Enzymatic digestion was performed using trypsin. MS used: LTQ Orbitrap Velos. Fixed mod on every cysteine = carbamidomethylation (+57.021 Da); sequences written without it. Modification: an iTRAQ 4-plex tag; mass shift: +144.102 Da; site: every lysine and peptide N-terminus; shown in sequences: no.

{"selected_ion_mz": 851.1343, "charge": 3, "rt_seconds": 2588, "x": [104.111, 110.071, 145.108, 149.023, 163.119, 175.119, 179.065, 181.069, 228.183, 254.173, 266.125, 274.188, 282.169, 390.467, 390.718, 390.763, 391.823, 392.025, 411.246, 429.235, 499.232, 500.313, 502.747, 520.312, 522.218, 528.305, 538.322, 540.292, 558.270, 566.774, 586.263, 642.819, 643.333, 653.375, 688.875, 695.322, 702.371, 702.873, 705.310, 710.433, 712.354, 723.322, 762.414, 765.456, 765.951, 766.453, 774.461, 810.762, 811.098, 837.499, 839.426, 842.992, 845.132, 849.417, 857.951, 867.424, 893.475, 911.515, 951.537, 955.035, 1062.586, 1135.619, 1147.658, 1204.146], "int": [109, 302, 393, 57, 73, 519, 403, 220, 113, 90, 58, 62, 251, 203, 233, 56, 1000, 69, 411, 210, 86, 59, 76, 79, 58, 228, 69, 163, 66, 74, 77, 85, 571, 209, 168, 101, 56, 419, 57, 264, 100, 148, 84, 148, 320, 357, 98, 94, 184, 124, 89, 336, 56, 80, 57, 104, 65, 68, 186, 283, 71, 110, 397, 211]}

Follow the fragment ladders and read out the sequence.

Precursor (3+) at m/z 851.1343: neutral mass 2550.381 Da.

y ladder, starting at 19.018 for water plus a proton, read from the C-terminus:
y1 175.119: +156.101 = R
y2 274.188: +99.069 = V
y3 411.246: +137.058 = H
y4 540.292: +129.046 = E
y5 653.375: +113.083 = L/I
y6 766.453: +113.078 = L/I
y7 837.499: +71.046 = A
y8 951.537: +114.038 = N
y10 1147.658: +196.121 = tentatively P + V, order unknown
Subtracting the last y ion from MH+: 1403.73 = an unassigned stretch

b ions in order from the N-terminus, measured from a proton (1.007):
b1 282.169: +281.162 = H with the terminal +144.10
b2 429.235: +147.066 = F
b3 528.305: +99.070 = V
b4 643.333: +115.028 = D
b6 867.424: +224.091 = tentatively H + S, order unknown

Given the precursor mass, the b ion at 867.424 and the y ion at 1147.658 break bonds that are 537.31 apart: an unassigned stretch

So far the sequence reads HFVD<gap 224.091><gap 537.31><gap 196.121>NALLEHVR, with masses in place of the unread parts. Leu and Ile weigh the same, so both are written L.

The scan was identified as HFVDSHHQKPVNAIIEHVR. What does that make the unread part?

SH weighs 224.091, for the gap of 224.091.
HQK(+144.10) weighs 537.315, for the gap of 537.31.
PV weighs 196.121, for the gap of 196.121.
Its calculated mass is 2550.381 Da, and the precursor gives 2550.381.

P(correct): 0.99
Assigned peaks: 175.119 is y1, 274.188 is y2, 411.246 is y3, 540.292 is y4, 653.375 is y5, 766.453 is y6, 837.499 is y7, 951.537 is y8, 1147.658 is y10, 710.433 is y11++, 774.461 is y12++, 842.992 is y13++, 911.515 is y14++, 955.035 is y15++, 1135.619 is y18++, 282.169 is b1, 429.235 is b2, 528.305 is b3, 643.333 is b4, 867.424 is b6, 502.747 is b7++, 566.774 is b8++, 702.873 is b9++, 857.951 is b12++, 893.475 is b13++, 765.456 is y12-H2O++, 765.951 is y12-NH3++, 712.354 is b5-H2O, 849.417 is b6-H2O, 254.173 is a1, 500.313 is a3, 839.426 is a6, 845.132 is parent-H2O+++, 266.125 is HQ internal, 538.322 is HQK internal, 110.071 is imm. H, 145.108 is cleaved tag